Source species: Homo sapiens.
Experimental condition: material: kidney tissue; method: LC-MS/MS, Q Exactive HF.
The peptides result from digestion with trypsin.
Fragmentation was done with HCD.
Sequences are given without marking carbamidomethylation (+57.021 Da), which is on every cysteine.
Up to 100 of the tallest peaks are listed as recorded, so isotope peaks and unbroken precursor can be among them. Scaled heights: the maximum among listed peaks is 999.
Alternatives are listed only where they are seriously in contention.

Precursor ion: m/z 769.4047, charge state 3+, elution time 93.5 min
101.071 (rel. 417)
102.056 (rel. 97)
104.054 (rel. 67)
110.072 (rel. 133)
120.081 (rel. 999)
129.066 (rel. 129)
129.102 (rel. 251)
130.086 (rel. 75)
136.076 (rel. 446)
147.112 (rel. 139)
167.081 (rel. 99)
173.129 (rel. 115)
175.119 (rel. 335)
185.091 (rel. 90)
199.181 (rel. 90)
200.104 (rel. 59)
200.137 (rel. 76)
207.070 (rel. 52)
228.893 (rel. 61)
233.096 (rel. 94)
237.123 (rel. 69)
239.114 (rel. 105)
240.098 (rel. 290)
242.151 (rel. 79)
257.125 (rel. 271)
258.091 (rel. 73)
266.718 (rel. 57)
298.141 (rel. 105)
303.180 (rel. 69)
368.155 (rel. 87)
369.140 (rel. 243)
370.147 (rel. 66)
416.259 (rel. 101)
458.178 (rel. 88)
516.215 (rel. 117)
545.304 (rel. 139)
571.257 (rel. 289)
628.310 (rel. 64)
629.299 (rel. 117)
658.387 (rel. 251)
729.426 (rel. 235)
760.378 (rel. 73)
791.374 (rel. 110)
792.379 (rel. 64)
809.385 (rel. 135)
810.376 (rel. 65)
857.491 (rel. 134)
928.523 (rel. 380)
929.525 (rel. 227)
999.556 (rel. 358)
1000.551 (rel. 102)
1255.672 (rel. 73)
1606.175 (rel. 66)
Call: QQEFLYLQQQAAQALELQR as its M+1 isotope
ID confidence: 0.90
Mods: none | Chemical formula: C102H161N29O32 | Calculated monoisotopic mass: 2304.1862 Da | Bond coverage: 12 of 18 | Protein match: Trinucleotide repeat-containing gene 18 protein (TNRC18, O15417) | Neutral mass: 2305.192 Da (M+1 peak)
Assignments: 101.07 (a1); 102.06 (immonium E); 120.08 (immonium F); 136.08 (immonium Y); 175.12 (y1); 200.10 (internal-QA); 239.11 (b2-H2O); 240.10 (b2-NH3); 242.15 (internal-LQ); 257.13 (b2); 303.18 (y2); 368.16 (b3-H2O); 369.14 (b3-NH3); 370.15 (b3-NH3 isotope); 416.26 (y3); 516.22 (b4-NH3); 545.30 (y4); 628.31 (b5-H2O); 629.30 (b5-NH3); 658.39 (y5); 729.43 (y6); 791.37 (b6-H2O); 792.38 (b6-H2O isotope); 809.39 (b6); 857.49 (y7); 928.52 (y8); 929.53 (y8 isotope); 999.56 (y9); 1000.55 (y9 isotope); 1255.67 (y11)